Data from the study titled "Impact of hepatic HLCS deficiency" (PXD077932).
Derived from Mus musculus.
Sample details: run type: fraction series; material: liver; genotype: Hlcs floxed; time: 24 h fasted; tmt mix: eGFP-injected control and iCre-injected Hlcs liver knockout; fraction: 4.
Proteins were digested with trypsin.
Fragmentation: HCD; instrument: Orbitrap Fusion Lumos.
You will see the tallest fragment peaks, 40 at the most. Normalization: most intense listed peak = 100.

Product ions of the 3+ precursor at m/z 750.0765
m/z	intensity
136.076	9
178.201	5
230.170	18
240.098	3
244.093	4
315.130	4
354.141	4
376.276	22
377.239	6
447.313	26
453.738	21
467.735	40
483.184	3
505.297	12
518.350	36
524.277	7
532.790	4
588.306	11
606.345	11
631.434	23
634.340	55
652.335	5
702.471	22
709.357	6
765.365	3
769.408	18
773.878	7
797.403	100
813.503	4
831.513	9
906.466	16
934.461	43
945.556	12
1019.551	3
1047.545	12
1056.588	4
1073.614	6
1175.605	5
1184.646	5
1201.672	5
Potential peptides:
1. [+229.1629]-FQEYHIQQNEALAAK[+229.1629] (confident)
Calculated mass: 2247.2054 Da; Bonds covered: 14 of 14; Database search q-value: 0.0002; From protein: Mitochondrial import inner membrane translocase subunit Tim9 (Timm9, Q9WV98); Residues: 67-81; Organism: Mus musculus
Annotated peaks:
imm(Y) 136.08
whole tag 230.17
internal NE 244.09
internal NEA 315.13
y1 376.28
b1 377.24
y2 447.31
b5++ 467.74
b2 505.30
y3 518.35
b6++ 524.28
b7++ 588.31
a3 606.35
y4 631.43
b3 634.34
b8++ 652.34
y5 702.47
b9++ 709.36
b10-NH3++ 765.37
a4 769.41
b10++ 773.88
b4 797.40
y6-H2O 813.50
y6 831.51
a5 906.47
b5 934.46
y7 945.56
a6 1019.55
b6 1047.55
y8-NH3 1056.59
y8 1073.61
b7 1175.61
y9-NH3 1184.65
y9 1201.67